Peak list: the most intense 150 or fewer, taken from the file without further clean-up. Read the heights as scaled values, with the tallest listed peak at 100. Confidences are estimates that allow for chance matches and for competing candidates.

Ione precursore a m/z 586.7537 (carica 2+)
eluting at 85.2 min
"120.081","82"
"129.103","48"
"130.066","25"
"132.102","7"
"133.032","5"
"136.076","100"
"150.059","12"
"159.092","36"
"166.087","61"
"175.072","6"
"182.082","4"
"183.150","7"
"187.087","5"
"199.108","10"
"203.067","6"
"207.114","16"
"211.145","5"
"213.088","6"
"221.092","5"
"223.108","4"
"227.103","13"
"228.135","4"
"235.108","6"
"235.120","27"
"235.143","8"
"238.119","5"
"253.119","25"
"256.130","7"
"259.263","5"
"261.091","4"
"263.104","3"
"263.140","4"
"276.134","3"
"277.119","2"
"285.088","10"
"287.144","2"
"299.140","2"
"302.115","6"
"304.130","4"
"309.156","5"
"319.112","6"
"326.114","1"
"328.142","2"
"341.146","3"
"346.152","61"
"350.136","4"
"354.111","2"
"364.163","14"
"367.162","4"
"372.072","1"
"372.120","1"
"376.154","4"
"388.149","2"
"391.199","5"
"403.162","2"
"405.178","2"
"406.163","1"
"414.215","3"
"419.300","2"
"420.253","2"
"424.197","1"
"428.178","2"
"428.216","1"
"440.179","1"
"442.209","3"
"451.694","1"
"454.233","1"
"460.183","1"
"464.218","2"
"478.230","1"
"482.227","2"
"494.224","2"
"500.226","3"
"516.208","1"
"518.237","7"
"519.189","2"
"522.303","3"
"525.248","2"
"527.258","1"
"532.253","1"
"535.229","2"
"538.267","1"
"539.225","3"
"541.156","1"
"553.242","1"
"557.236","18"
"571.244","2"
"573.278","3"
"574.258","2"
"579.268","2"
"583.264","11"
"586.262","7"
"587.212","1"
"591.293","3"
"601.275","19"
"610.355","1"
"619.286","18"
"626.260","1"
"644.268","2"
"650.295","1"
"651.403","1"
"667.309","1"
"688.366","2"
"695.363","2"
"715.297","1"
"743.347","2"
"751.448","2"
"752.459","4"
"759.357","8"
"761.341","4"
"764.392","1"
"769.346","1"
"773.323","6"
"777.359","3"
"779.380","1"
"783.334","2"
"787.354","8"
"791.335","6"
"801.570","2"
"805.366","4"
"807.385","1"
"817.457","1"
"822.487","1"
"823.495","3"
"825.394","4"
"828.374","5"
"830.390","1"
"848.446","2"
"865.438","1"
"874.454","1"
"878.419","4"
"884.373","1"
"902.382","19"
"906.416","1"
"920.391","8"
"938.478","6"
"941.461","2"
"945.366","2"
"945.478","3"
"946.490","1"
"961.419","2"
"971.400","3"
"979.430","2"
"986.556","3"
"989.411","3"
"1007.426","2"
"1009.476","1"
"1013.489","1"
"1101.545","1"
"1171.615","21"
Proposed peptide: HPEPGTWDSF
Match confidence: very high
Lower-ranked matches: none
Mods: none | Calculated mass: 1171.4934 Da | Mass error: -0.5 ppm | Matched intensity: 49% | Bonds covered: 7 of 9 | Stretches of unproven order: H1-P2, P4-G5
Fragment ions: 120.081 -> imm(F); 159.092 -> imm(W); 166.087 -> y1; 175.072 -> internal DS-CO; 199.108 -> internal PE-CO; 203.067 -> internal DS; 227.103 -> internal PE; 235.108 -> y2-H2O; 235.120 -> b2; 238.119 -> internal PGT-H2O; 253.119 -> y2; 256.130 -> internal PGT; 302.115 -> internal WD; 346.152 -> b3-H2O; 350.136 -> y3-H2O; 364.163 -> b3; 403.162 -> internal TWD; 442.209 -> internal PGTW; 451.694 -> b8-H2O++; 460.183 -> internal GTWD; 482.227 -> internal PEPGT; 500.226 -> b5-H2O; 518.237 -> b5; 557.236 -> internal PGTWD; 591.293 -> a6; 601.275 -> b6-H2O; 619.286 -> b6; 644.268 -> internal PGTWDS; 787.354 -> b7-H2O; 791.335 -> y7-H2O; 805.366 -> b7; 902.382 -> b8-H2O; 920.391 -> b8; 979.430 -> a9; 989.411 -> b9-H2O; 1007.426 -> b9

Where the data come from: The sample derives from Homo sapiens. Sample conditions: material: lung tumor tissue; clinical group: non-small cell lung carcinoma; extract: MHC class I immunoprecipitation (W6/32), eluted peptides. These peptides were analyzed without prior protease digestion. MS/MS acquired on orbitrap.